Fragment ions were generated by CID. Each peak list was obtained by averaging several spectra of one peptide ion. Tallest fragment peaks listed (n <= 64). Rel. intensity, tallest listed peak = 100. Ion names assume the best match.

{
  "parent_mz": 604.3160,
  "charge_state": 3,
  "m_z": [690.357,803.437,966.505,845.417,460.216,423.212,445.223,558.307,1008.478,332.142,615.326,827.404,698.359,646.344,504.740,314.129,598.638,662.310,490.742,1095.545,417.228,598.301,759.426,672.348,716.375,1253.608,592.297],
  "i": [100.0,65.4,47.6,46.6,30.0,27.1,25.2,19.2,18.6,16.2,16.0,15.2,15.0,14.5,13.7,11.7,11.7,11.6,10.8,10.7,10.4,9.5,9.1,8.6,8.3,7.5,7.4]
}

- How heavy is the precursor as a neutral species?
  The expression (m/z − 1.00728) × 3 evaluates to 1809.926 Da.

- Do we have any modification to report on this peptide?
  The answer is no.

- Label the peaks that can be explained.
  [(690.36, "y6"), (803.44, "y7"), (966.51, "y8"), (1095.55, "y9"), (1253.61, "y11"), (332.14, "b3"), (445.22, "b4"), (558.31, "b5"), (615.33, "b6"), (716.38, "b7"), (845.42, "b8"), (423.21, "b8++"), (1008.48, "b9"), (504.74, "b9++"), (662.31, "b12++"), (672.35, "y6-H2O"), (314.13, "b3-H2O"), (698.36, "b7-H2O"), (827.40, "b8-H2O"), (417.23, "a4"), (598.30, "precursor-H2O+++"), (598.64, "precursor-NH3+++")]

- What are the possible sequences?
  HGHIIGTEYLSDLVEK
Reliability: 99%

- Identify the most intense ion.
  At m/z 690.357: y6, corresponding to the last 6 residues (SDLVEK), charge 1+.

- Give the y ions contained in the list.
  y6, y7, y8, y9 and y11.

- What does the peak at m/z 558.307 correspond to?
  m/z 558.307 is due to b5, that is, the first 5 residues (HGHII), charge 1+.